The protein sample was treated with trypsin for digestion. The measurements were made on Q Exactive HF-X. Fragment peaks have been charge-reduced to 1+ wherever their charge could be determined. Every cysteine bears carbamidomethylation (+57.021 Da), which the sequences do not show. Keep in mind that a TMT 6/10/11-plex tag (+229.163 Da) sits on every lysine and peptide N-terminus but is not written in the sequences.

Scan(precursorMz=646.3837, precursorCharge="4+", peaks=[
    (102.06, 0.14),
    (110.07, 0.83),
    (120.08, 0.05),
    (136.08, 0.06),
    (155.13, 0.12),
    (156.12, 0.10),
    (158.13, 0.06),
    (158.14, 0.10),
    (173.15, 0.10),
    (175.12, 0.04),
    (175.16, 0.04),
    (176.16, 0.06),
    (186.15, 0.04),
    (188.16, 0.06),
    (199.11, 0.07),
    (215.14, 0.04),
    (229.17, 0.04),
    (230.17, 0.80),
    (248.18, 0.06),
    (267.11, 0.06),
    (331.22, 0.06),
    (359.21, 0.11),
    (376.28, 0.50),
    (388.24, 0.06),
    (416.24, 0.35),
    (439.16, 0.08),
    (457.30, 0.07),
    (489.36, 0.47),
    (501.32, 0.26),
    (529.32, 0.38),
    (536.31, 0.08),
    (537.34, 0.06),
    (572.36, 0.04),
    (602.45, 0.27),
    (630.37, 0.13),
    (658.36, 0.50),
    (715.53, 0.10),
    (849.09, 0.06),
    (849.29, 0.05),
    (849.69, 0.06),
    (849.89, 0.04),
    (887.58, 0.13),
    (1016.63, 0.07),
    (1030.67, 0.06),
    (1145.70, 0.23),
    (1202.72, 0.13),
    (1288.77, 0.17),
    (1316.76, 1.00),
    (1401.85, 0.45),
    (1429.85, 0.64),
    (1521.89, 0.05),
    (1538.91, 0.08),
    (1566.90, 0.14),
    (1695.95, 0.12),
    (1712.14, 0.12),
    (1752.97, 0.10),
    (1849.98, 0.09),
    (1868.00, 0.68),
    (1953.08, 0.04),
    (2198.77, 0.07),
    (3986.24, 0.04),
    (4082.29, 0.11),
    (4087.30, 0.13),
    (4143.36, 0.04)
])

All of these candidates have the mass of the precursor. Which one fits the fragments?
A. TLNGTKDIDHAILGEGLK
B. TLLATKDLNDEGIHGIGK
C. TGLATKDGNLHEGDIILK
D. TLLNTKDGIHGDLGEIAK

The answer is C.

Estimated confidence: firm, 99%
Assigned peaks: 1316.76 is b9, 110.07 is immonium H, 230.17 is whole tag, 1868.00 is b14, 1429.85 is b10, 376.28 is y1, 489.36 is y2, 1401.85 is a10, 602.45 is y3, 501.32 is b3, 1145.70 is b7, 1288.77 is a9, 102.06 is immonium E, 1566.90 is b11, 887.58 is y6, 1202.72 is b8, 1695.95 is b12, 715.53 is y4, 1752.97 is b13, 1849.98 is b14-18, 439.16 is int. HEGD, 1538.91 is a11, 1016.63 is y7, 331.22 is b1, 388.24 is b2, 1030.67 is b6, 267.11 is int. HE, 572.36 is b4